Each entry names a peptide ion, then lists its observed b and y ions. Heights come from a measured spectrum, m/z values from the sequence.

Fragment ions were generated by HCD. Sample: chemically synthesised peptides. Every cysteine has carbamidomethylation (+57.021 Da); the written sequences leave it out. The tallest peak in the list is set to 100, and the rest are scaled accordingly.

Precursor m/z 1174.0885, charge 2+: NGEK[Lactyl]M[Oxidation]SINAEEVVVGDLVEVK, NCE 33
147.1128 14 y1+
172.0717 12 b2+
246.1812 27 y2+
301.1143 26 b3+
375.2238 41 y3+
474.2922 22 y4+
501.2303 36 b4+
587.3763 53 y5+
646.2772 13 b11++
648.2657 27 b5+
702.4033 11 y6+
735.2978 11 b6+
759.4247 100 y7+
858.4931 58 y8+
957.5615 59 y9+
1056.6299 27 y10+
1185.6725 31 y11+
1314.7151 25 y12+
1385.7522 32 y13+
1499.7952 77 y14+
1612.8793 14 y15+
1699.9113 18 y16+

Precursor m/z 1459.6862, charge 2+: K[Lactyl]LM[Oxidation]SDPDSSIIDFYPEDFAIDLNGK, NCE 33
147.1128 44 y1+
314.2074 100 b2+
461.2428 55 b3+
546.2882 91 y5+
663.3018 61 b5+
877.4778 60 y8+
1218.6001 98 y11+

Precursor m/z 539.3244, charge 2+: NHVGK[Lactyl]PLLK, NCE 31
147.1128 37 y1+
252.1091 100 b2+
260.1969 21 y2+
304.6612 2 b5++
351.1775 37 b3+
353.1876 17 b6++
373.2809 3 y3+
408.1990 3 b4+
409.7296 2 b7++
470.3337 38 y4+
482.3029 29 y8++
608.3151 20 b5+
670.4498 2 y5+
727.4713 66 y6+
818.4519 10 b7+
826.5397 49 y7+
931.5359 5 b8+

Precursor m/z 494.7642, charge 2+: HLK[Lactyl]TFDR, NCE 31
175.1190 51 y1+
251.1503 67 b2+
276.6606 1 b4++
290.1459 2 y2+
369.6927 1 y5++
407.7083 1 b6++
426.2347 3 y6++
437.2143 5 y3+
451.2664 9 b3+
538.2620 28 y4+
552.3140 4 b4+
699.3824 2 b5+
738.3781 100 y5+
814.4094 9 b6+
851.4622 70 y6+

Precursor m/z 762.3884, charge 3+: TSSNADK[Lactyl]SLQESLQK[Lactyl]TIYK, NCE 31
147.1128 100 y1+
189.0870 65 b2+
310.1761 66 y2+
388.6747 4 b7++
390.1619 12 b4+
423.2602 46 y3+
432.1907 14 b8++
461.1991 46 b5+
483.2870 4 y7++
488.7327 6 b9++
524.3079 73 y4+
576.2260 32 b6+
591.3243 7 y9++
655.3535 15 y10++
724.4240 62 y5+
755.4116 14 y12++
776.3421 30 b7+
852.4825 93 y6+
863.3741 17 b8+
881.4287 1 b15++
965.5666 33 y7+
976.4582 9 b9+
1052.5986 58 y8+
1092.5552 1 y18++
1104.5167 4 b10+
1181.6412 33 y9+
1309.6998 31 y10+
1422.7838 3 y11+
1433.6754 1 b13+
1561.7340 6 b14+

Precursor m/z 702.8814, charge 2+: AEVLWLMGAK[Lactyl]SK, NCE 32
147.1128 8 y1+
201.0870 80 b2+
234.1448 12 y2+
300.1554 100 b3+
403.7257 1 y7++
413.2395 21 b4+
434.2609 19 y3+
505.2980 11 y4+
553.3074 1 y9++
562.3195 43 y5+
599.3188 10 b5+
693.3600 58 y6+
712.4028 5 b6+
806.4440 51 y7+
900.4648 1 b8+
992.5234 49 y8+
1105.6074 16 y9+
1204.6758 4 y10+

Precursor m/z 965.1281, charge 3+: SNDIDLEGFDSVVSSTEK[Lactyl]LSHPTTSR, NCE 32
175.1190 18 y1+
202.0822 32 b2+
262.1510 2 y2+
317.1092 100 b3+
349.6826 1 y6++
363.1987 3 y3+
430.1932 12 b4+
464.2463 2 y4+
545.2202 16 b5+
549.7988 4 y9++
561.2991 57 y5+
658.3043 8 b6+
698.3580 24 y6+
708.3599 4 y12++
751.8759 12 y13++
785.3900 32 y7+
787.3469 5 b7+
801.4101 18 y14++
844.3683 3 b8+
850.9443 2 y15++
894.4603 8 y16++
898.4741 14 y8+
951.9738 8 y17++
991.4367 1 b9+
1025.5081 8 y18++
1054.0188 27 y19++
1054.9972 13 b19++
1098.5132 1 b20++
1098.5902 7 y9+
1118.5400 16 y20++
1175.0820 6 y21++
1193.4957 1 b11+
1227.6328 4 y10+
1232.5956 26 y22++
1289.1376 2 y23++
1328.6804 10 y11+
1415.7125 6 y12+
1502.7445 25 y13+
1601.8130 7 y14+
1902.9403 1 y17+

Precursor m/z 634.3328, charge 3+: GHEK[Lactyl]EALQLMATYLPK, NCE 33
147.1128 13 y1+
195.0876 9 b2+
244.1656 77 y2+
324.1302 11 b3+
327.1481 8 b5++
357.2496 15 y3+
362.6667 27 b6++
412.2227 2 y7++
419.2087 15 b7++
483.2380 9 b8++
520.3130 8 y4+
524.2463 17 b4+
539.7800 8 b9++
621.3607 18 y5+
653.2889 33 b5+
692.3978 49 y6+
724.3260 100 b6+
823.4382 49 y7+
837.4101 48 b7+
936.5223 33 y8+
965.4687 48 b8+
1064.5809 6 y9+
1078.5527 15 b9+
1209.5933 2 b10+

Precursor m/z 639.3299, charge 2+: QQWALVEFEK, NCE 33
147.1128 78 y1+
257.1244 40 b2+
276.1554 38 y2+
423.2238 84 y3+
443.2037 9 b3+
552.2664 88 y4+
651.3348 87 y5+
764.4189 100 y6+
835.4560 96 y7+
1021.5353 86 y8+

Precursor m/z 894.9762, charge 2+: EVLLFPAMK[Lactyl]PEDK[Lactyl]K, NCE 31
147.1128 6 y1+
229.1183 64 b2+
342.2024 77 b3+
347.2289 15 y2+
455.2864 23 b4+
462.2558 6 y3+
510.2575 1 y7++
591.2985 3 y4+
594.3025 15 y9++
602.3548 3 b5+
664.3519 1 b11++
667.8367 6 y10++
688.3512 70 y5+
888.4673 12 y6+
901.4852 1 b8+
1019.5078 8 y7+
1090.5449 8 y8+
1187.5977 100 y9+
1334.6660 20 y10+
1447.7501 6 y11+
1560.8342 2 y12+